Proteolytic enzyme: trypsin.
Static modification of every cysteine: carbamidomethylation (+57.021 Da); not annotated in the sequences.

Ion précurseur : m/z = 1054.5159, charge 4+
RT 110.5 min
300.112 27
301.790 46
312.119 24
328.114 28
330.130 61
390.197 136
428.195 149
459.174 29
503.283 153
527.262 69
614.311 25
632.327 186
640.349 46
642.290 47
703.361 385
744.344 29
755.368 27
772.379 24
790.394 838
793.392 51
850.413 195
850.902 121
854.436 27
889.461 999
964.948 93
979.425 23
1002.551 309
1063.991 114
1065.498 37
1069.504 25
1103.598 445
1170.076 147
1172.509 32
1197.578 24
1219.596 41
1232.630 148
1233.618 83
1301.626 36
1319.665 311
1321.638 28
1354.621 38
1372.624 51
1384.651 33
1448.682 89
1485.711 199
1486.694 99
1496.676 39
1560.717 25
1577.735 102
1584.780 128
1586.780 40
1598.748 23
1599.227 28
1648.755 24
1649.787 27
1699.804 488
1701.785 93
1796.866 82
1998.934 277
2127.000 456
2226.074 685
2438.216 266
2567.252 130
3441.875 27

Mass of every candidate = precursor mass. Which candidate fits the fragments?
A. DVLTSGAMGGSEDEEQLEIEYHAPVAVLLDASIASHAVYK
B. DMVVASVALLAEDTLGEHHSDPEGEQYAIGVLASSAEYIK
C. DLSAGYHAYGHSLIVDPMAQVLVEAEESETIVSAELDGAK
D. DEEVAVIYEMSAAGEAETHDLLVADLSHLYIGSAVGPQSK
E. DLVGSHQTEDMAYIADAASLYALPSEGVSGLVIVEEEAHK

C
Matched b and y ions: 0 for A, 1 for B, 27 for C, 0 for D and 2 for E.

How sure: secure, 99%
Annotation:
| m/z | ion |
|---|---|
| 889.461 | y9 |
| 790.394 | y8 |
| 2226.074 | b21 |
| 1699.804 | b16 |
| 2127.000 | b20 |
| 1103.598 | y11 |
| 703.361 | y7 |
| 1319.665 | y13 |
| 1002.551 | y10 |
| 1998.934 | b19 |
| 2438.216 | b23 |
| 1485.711 | b14 |
| 850.413 | b16(2+) |
| 632.327 | y6 |
| 503.283 | y5 |
| 428.195 | internal-PMAQ |
| 1232.630 | y12 |
| 1170.076 | b22(2+) |
| 390.197 | y4 |
| 2567.252 | b24 |
| 1584.780 | b15 |
| 1063.991 | b20(2+) |
| 1577.735 | y15 |
| 1448.682 | b27(2+) |
| 1796.866 | b17 |
| 527.262 | internal-PMAQV |
| 330.130 | internal-EAE |
| 1372.624 | b13 |
| 640.349 | internal-PMAQVL |
| 1219.596 | b23(2+) |
| 1354.621 | b13-H2O |
| 1172.509 | b11 |
| 459.174 | internal-EAEE |
| 614.311 | y6-H2O |
| 1560.717 | y15-NH3 |
| 312.119 | internal-EAE-H2O |
| 772.379 | y8-H2O |
| 1598.748 | b30-NH3(2+) |